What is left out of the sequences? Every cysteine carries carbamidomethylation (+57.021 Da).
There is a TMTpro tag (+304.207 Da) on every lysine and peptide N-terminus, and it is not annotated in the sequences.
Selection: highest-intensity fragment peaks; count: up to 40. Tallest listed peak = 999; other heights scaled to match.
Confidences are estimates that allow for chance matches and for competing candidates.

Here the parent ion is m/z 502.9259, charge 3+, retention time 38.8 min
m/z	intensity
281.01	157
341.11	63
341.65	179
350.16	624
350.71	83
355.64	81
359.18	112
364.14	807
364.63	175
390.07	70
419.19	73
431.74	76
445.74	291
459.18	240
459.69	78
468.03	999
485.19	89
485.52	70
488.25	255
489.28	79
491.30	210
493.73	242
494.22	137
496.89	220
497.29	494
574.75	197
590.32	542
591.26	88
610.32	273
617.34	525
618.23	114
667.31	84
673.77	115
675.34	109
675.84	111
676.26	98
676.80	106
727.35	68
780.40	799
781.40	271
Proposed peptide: NNGHYEEALR, 99%
Calculated monoisotopic mass: 1505.7547 Da | Explained intensity: 48%
Peaks accounted for: 359.18 [y(3)], 488.25 [y(4)], 617.34 [y(5)], 780.40 [y(6)], 459.18 [y(7)++], 419.19 [b(1)], 590.32 [b(3)], 727.35 [b(4)], 445.74 [b(5)++], 574.75 [b(7)++], 610.32 [b(8)++], 667.31 [b(9)++], 497.29 [precursor-H2O+++], 489.28 [y(4) isotope], 591.26 [b(3) isotope], 618.23 [y(5) isotope], 781.40 [y(6) isotope]

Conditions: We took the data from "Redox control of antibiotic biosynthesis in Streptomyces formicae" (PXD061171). Species: Streptomyces formicae. The sample: material: whole-cell biomass; medium: SFM agar; time: 5 days growth. Protease for the digest: trypsin. The instrument was Orbitrap Eclipse, and the fragmentation method was CID. Fragment masses are of low resolution, good to about 0.5 m/z.